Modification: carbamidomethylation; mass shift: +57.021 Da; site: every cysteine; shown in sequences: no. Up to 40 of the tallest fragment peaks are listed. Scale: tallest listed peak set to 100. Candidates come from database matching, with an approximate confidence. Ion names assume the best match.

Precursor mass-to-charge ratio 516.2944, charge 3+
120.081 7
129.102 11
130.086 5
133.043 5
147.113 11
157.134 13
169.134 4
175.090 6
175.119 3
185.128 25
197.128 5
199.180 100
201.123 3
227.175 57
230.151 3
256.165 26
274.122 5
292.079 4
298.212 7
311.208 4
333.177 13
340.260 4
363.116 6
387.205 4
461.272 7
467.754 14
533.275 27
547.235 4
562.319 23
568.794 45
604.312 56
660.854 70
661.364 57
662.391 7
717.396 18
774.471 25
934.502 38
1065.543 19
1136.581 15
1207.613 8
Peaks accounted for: y1+ at 147.11; y3+ at 333.18; y4+ at 461.27; y5+ at 562.32; y7+ at 774.47; y8+ at 934.50; y8++ at 467.75; y9+ at 1065.54; y9++ at 533.28; y10+ at 1136.58; y10++ at 568.79; y11+ at 1207.61; y11++ at 604.31; y12++ at 660.85; y13++ at 717.40; b2+ at 227.18; b3+ at 340.26; y1-H2O+ at 129.10; y1-NH3+ at 130.09; a2+ at 199.18; int(LA-CO) at 157.13; int(LA) at 185.13; int(VT) at 201.12; int(TK) at 230.15; int(LAA) at 256.17; int(CL) at 274.12; int(MC) at 292.08; int(LLA) at 298.21; int(AMC) at 363.12; int(LAAM) at 387.21; C(cam) immonium at 133.04
First choice: ILLAAMCLVTKGEK, 0.99
Molecular formula: C68H123N17O19S2
Error: -0.6 ppm
Bonds covered: 11 of 13
Order taken from the database: L8-V9, G12-E13

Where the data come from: Conditions of this sample: run type: standard. Fragmentation method: HCD. Origin: chemical peptide synthesis.